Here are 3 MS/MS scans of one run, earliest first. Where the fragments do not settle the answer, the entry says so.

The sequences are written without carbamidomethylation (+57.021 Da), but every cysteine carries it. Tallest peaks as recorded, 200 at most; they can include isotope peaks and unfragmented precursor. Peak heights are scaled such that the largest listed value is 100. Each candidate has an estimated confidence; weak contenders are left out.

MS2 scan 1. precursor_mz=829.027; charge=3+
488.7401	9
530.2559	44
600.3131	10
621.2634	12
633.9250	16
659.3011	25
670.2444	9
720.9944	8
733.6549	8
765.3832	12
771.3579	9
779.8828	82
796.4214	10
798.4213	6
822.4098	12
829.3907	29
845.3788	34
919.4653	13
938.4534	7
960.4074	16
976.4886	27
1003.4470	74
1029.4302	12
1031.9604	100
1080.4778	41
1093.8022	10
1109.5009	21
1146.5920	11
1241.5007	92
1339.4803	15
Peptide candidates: {"VAGPGPIGREPDPDS(ph)DWEPEER": "fairly high, 90%"}
Peak identities: y4 = 530.2559; y5 = 659.3011; y6 = 845.3788; y7 = 960.4074; y10 = 1339.4803; y10++ = 670.2444; b12 = 1146.5920; y8-H3PO4 = 1029.4302; y10-H3PO4 = 1241.5007; y10-H3PO4++ = 621.2634; y17-H3PO4++ = 1003.4470; y18-H3PO4++ = 1031.9604; y19-H3PO4++ = 1080.4778

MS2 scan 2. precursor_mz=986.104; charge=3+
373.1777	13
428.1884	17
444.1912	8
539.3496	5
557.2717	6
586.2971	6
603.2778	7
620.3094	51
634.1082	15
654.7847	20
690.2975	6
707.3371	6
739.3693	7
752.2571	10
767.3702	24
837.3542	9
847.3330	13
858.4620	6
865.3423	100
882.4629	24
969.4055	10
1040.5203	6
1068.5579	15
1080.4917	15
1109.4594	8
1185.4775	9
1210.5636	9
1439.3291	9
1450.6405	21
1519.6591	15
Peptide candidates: {"RSDS(ph)PEIPFQAAAGPSDGLDASSPGNSFV": "medium, 70%", "RS(ph)DSPEIPFQAAAGPSDGLDASSPGNSFV": "very low, 15%"}
Peak identities (top candidate): y6 = 620.3094; y7 = 707.3371; b6 = 752.2571; b7 = 865.3423; b9 = 1109.4594; b11++ = 654.7847; b12++ = 690.2975; b13 = 1450.6405; y6-NH3 = 603.2778; b4-H3PO4 = 428.1884; b7-H3PO4 = 767.3702; b7-H2O = 847.3330; b11-H3PO4 = 1210.5636; b16-H2O++ = 837.3542; internal-PFQAAA = 586.2971

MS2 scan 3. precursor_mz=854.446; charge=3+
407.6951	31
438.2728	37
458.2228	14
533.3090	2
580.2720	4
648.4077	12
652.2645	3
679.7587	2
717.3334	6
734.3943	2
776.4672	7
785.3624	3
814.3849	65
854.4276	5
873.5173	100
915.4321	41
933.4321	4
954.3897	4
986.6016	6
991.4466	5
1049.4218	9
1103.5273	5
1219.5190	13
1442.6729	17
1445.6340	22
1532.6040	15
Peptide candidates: unassigned

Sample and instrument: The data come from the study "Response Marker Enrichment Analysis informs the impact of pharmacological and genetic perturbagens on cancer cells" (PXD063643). The specimen is from Homo sapiens. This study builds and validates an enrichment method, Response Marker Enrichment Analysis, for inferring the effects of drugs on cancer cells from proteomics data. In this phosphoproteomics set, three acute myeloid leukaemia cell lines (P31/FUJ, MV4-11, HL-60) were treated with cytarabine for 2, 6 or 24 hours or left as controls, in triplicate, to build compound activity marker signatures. The peptides come from proteins digested with trypsin. Instrument: Q Exactive.